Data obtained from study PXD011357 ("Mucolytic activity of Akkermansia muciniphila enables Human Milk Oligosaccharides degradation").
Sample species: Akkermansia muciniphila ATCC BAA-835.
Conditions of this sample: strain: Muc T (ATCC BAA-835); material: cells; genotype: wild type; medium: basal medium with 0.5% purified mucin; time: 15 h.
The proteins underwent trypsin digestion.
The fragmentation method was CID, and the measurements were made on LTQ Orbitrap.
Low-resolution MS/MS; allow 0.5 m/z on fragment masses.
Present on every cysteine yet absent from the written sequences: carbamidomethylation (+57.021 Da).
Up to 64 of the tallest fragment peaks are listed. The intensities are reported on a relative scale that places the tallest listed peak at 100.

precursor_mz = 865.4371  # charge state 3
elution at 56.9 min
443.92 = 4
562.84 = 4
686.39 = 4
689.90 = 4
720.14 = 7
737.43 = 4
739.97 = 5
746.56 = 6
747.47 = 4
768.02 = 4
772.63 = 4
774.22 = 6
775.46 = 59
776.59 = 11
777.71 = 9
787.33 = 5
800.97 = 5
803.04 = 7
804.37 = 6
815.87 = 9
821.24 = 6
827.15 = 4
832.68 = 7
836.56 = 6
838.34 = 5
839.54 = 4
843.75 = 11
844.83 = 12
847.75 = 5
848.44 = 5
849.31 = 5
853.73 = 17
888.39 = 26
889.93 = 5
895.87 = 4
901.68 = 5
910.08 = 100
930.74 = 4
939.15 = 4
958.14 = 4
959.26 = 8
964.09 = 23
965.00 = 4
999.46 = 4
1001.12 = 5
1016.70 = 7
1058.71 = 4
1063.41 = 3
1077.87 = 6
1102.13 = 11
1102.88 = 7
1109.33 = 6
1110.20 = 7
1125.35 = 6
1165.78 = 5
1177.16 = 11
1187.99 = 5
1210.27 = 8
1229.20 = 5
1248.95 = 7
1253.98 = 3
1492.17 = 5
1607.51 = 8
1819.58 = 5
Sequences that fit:
* GSAQAFSAIMGGVDSIDVLPFDAAVR, 0.90
Modifications: none; Precursor error: +1.9 ppm; Cleavages seen: 9 of 25; Source protein: Methylmalonyl-CoA mutase (Amuc_1984, B2UNS9); Organism: Akkermansia muciniphila; Precursor neutral mass: 2593.289 Da
Assigned peaks: b_19++ (910.08), y_7 (775.46), y_8 (888.39), b_10 (964.09), b_18++ (853.73), b_18-H2O++ (844.83), b_13 (1177.16), y_10 (1102.13), y_7 13C (776.59), y_16++ (815.87), b_17 (1607.51), b_8 (720.14), b_23++ (1125.35), b_17++ (804.37), b_19 (1819.58), y_15++ (787.33), b_10 13C (965.00)